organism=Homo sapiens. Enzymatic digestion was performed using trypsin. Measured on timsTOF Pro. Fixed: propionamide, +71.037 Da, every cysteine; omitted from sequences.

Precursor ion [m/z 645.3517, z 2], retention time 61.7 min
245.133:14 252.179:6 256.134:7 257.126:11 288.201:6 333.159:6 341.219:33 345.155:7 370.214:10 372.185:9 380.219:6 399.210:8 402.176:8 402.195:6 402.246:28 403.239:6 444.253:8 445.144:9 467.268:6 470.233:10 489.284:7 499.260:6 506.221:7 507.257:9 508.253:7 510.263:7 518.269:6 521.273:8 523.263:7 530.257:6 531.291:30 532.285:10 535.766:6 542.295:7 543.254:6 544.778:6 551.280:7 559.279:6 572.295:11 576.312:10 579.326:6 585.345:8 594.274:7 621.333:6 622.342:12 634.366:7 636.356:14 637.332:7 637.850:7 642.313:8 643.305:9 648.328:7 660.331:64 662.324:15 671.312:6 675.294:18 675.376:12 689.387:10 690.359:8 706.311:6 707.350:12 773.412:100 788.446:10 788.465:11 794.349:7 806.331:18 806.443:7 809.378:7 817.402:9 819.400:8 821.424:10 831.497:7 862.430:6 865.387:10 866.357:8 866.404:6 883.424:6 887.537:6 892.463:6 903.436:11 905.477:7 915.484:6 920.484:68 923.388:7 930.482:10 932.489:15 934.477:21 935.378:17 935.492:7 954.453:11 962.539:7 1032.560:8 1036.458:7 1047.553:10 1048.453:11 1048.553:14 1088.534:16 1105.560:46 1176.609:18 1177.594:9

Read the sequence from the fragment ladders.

The precursor appears at m/z 645.3517 with charge 2+; its neutral mass is 1288.689 Da.

For the y series, read from the C-terminus and start from water plus a proton (19.018):
y(n) 402.246: +383.228 = a gap (residues unknown)
y(n) 531.291: +129.045 = E
y(n) 660.331: +129.040 = E
y(n) 773.412: +113.081 = L/I
y(n) 920.484: +147.072 = F
y(n) 1048.553: +128.069 = Q
y(n) 1105.560: +57.007 = G
y(n) 1176.609: +71.049 = A
What is left from the last y ion to MH+: 113.09 = L/I

Combined: LAGQFLEE[383.228]. These steps give only the mass of each gap. Mass does not tell L from I, so L stands for either.

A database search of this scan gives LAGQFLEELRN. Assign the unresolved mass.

383.228 = LRN (calculated 383.228)
The peptide's calculated mass is 1288.678 Da.

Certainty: high
Peaks accounted for:
m/z 402.246: y3 +LRN
m/z 531.291: y4 +E
m/z 660.331: y5 +E
m/z 773.412: y6 +L
m/z 920.484: y7 +F
m/z 1048.553: y8 +Q
m/z 1105.560: y9 +G
m/z 1176.609: y10 +A
m/z 370.214: b4
m/z 579.326: b10 2+
m/z 642.313: y5-H2O
m/z 643.305: y5-NH3
m/z 1088.534: y9-NH3
m/z 544.778: y9-NH3 2+
m/z 499.260: b5-H2O
m/z 257.126: int. AGQ
m/z 333.159: int. GQF